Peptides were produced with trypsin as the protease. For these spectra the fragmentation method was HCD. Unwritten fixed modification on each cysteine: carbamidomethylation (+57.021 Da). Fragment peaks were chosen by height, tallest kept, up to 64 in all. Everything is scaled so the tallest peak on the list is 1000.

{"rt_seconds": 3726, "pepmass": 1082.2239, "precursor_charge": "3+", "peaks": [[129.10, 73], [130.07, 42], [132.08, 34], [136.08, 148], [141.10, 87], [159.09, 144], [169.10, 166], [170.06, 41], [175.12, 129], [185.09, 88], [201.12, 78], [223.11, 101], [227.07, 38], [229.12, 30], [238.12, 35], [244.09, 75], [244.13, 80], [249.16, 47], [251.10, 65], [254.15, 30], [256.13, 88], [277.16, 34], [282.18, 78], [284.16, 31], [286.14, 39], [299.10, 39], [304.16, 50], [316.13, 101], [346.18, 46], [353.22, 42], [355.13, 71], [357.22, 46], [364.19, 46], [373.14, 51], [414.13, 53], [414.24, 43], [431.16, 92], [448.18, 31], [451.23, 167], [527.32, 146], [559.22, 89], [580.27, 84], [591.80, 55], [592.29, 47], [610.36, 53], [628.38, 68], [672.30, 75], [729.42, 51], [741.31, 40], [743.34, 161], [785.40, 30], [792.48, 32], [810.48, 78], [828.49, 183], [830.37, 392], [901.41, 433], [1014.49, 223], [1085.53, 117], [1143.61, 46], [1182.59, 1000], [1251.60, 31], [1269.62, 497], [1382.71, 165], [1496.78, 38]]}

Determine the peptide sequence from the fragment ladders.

The neutral mass is 3243.650 Da for the 3+ precursor at m/z 1082.2239.

y series, read from the C-terminus, starting from water plus a proton (19.018):
y1 175.12: +156.10 = R
y2 304.16: +129.04 = E
y3 451.23: +147.07 = F
y4 580.27: +129.04 = E
y5 743.34: +163.07 = Y
y6 830.37: +87.03 = S
y7 901.41: +71.04 = A
y8 1014.49: +113.08 = L/I
y9 1085.53: +71.04 = A
y10 1182.59: +97.06 = P
y11 1269.62: +87.03 = S
y12 1382.71: +113.09 = L/I
MH+ minus the last y ion: 1861.95 = a stretch that the mass alone does not identify

Starting from a proton (1.007), the b series reads from the N-terminus:
b2 244.13: +243.12 = possibly D + K, or R + S (order not shown)
b3 357.22: +113.09 = L/I
b4 414.24: +57.02 = G
b5 527.32: +113.08 = L/I
b6 628.38: +101.06 = T
b7 729.42: +101.04 = T
b8 828.49: +99.07 = V
b10 1143.61: +315.12 = possibly E + W (order not shown)

From b 1143.61, y 1382.71 and the neutral mass: 719.34 = a stretch that the mass alone does not identify

What the steps support is {243.12}LGLTTV{315.12}{719.34}LSPALASYEFER; they leave the rest open. L is written for L/I.

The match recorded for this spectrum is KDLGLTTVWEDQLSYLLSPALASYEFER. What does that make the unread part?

243.12: KD, 243.122 by calculation
315.12: WE, 315.122 by calculation
719.34: DQLSYL, 719.349 by calculation
Calculated mass 3243.634 Da; observed 3243.650 Da.

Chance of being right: 0.99
Interpreted peaks: {"136.08": "Y immonium", "141.10": "int PA-CO", "159.09": "W immonium", "169.10": "int PA", "175.12": "y1", "185.09": "int SP", "201.12": "int TV", "223.11": "int SY-CO", "229.12": "int DL", "238.12": "int SPA-H2O", "244.09": "int DQ", "244.13": "b2", "249.16": "int YL-CO", "251.10": "int SY", "256.13": "int SPA", "277.16": "int YL", "282.18": "int PAL", "304.16": "y2", "316.13": "int WE", "346.18": "int LSY-H2O", "353.22": "int PALA", "355.13": "int EDQ-H2O", "357.22": "b3", "364.19": "int LSY", "373.14": "int EDQ", "414.24": "b4", "431.16": "int WED", "451.23": "y3", "527.32": "b5", "559.22": "int WEDQ", "580.27": "y4", "591.80": "y10++", "610.36": "b6-H2O", "628.38": "b6", "729.42": "b7", "743.34": "y5", "785.40": "b14-NH3++", "810.48": "b8-H2O", "828.49": "b8", "830.37": "y6", "901.41": "y7", "1014.49": "y8", "1085.53": "y9", "1143.61": "b10", "1182.59": "y10", "1251.60": "y11-H2O", "1269.62": "y11", "1382.71": "y12"}